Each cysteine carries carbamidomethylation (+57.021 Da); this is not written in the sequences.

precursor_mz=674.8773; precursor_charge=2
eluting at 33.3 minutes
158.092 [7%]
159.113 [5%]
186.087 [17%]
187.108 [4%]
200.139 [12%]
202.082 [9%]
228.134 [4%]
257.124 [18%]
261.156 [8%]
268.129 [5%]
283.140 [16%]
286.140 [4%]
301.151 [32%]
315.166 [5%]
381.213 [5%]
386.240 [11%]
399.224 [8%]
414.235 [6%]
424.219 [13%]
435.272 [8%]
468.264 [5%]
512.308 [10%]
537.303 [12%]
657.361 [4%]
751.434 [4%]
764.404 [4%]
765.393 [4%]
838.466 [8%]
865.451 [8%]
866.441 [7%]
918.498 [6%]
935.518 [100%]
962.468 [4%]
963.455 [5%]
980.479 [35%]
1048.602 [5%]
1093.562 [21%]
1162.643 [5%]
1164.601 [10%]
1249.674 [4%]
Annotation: 261.16 [y2], 424.22 [y3], 537.30 [y4], 751.43 [y6], 838.47 [y7], 935.52 [y8], 468.26 [y8²⁺], 1048.60 [y9], 1162.64 [y10], 1249.67 [y11], 187.11 [b2], 301.15 [b3], 414.24 [b4], 918.50 [y8-NH3], 283.14 [b3-H2O], 159.11 [a2], 386.24 [a4], 200.14 [int. NL-CO], 202.08 [int. SN], 228.13 [int. NL], 268.13 [int. PST-H2O], 286.14 [int. PST], 315.17 [int. SNL], 399.22 [int. LPST], 512.31 [int. PSTIL]
Shortlist:
* VSNLPSTILYNK 99%
Mods: none
Elemental formula: C61H101N15O19
Theoretical neutral mass: 1347.7398 Da
Precursor error: +0.2 ppm
Explained intensity: 66%
Protein: Leucine-rich repeat-containing protein, typical subtype (Fjoh_3247, A5FEV4)
Protein positions: 1220-1231
Organism: Flavobacterium johnsoniae
Observed mass: 1347.740 Da
Order not fixed by the main ion series: T7-I8, N11-K12

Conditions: The sample is from Flavobacterium johnsoniae UW101. The sample: strain: UW101; extract: SDS-PAGE gel bands, trypsin digest. For digestion, trypsin was used. The instrument in this experiment was Orbitrap Fusion Lumos.